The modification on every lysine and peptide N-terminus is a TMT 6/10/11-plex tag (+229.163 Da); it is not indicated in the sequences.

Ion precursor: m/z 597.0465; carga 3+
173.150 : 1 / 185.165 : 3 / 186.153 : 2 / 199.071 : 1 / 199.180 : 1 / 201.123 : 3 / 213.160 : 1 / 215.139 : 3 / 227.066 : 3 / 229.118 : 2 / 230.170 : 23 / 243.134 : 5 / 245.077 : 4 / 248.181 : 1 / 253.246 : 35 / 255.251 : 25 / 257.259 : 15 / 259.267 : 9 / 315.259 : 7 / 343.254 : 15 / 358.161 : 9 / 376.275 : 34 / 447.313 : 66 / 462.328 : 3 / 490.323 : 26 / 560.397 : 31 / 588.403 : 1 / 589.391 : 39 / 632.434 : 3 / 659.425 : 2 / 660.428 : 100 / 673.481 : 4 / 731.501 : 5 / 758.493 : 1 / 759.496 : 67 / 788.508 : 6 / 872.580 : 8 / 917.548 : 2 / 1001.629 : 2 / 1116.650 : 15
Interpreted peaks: 376.275 = y1 +K, 447.313 = y2 +A, 560.397 = y3 +L, 673.481 = y4 +L, 788.508 = y5 +D, 917.548 = y6 +E, 343.254 = b1 +I, 490.323 = b2 +F, 589.391 = b3 +V, 660.428 = b4 +A, 759.496 = b5 +V, 872.580 = b6 +I, 1001.629 = b7 +E, 1116.650 = b8 +D, 315.259 = a1, 462.328 = a2, 632.434 = a4, 731.501 = a5, 185.165 = VI-CO internal, 201.123 = DL-CO internal, 213.160 = VI internal, 215.139 = IE-CO internal, 227.066 = ED-H2O internal, 229.118 = DL internal, 243.134 = IE internal, 245.077 = ED internal, 358.161 = IED internal, 230.170 = intact tag
Interpretation: IFVAVIEDLLAK
Confidence in the match: confident
Modified residues: only the fixed ones
Intensity explained: 84%
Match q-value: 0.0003
Source protein: Pectin acetylesterase (KIW84_043262, A0A9D4XHF5)
Residues: 150-161
Organism: Pisum sativum
Order not fixed by the main ion series: none

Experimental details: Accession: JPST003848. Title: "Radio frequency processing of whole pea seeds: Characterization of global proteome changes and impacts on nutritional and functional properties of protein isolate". The sample was taken from Lathyrus oleraceus subsp. oleraceus. Experimental condition: material: seed protein isolate. Digest: trypsin. The instrument was Q Exactive.